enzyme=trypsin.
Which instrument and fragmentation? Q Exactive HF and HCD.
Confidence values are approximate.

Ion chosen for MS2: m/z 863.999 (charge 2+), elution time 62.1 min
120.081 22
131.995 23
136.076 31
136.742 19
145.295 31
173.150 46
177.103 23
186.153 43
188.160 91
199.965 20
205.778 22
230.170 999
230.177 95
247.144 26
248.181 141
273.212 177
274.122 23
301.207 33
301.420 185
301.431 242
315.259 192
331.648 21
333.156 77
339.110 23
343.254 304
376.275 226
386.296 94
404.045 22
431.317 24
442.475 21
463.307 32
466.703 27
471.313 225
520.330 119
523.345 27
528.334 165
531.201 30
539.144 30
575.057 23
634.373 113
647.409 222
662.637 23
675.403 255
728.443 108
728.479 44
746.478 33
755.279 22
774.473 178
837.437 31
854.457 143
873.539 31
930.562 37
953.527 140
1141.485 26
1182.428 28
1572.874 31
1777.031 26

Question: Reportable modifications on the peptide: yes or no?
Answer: Yes, report a TMT 6/10/11-plex tag on the N-terminus and a TMT 6/10/11-plex tag on K12.

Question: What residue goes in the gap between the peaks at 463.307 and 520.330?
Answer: The separation is 57.023, consistent with glycine (G) at residue mass 57.021.

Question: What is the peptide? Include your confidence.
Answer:
1) [TMT6plex]-LQGFVVGYNGSK[TMT6plex] (very high)

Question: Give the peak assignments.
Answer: 376.275 y1 +K[TMT6plex], 463.307 y2 +S, 520.330 y3 +G, 634.373 y4 +N, 854.457 y6 +GY, 953.527 y7 +V, 343.254 b1 +[TMT6plex]-L, 471.313 b2 +Q, 528.334 b3 +G, 675.403 b4 +F, 774.473 b5 +V, 873.539 b6 +V, 930.562 b7 +G, 837.437 y6-17, 315.259 a1, 647.409 a4, 746.478 a5, 247.144 int(FV), 333.156 int(QGF), 120.081 imm F, 136.076 imm Y, 230.170 intact tag

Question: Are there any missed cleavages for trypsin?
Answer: Count: 0.

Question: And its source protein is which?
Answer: Intraflagellar transport protein 122 homolog (Ift122, Q6NWV3), residues 531 to 542.

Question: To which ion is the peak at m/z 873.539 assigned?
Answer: m/z 873.539: b6, the first 6 residues (LQGFVV), charge 1+.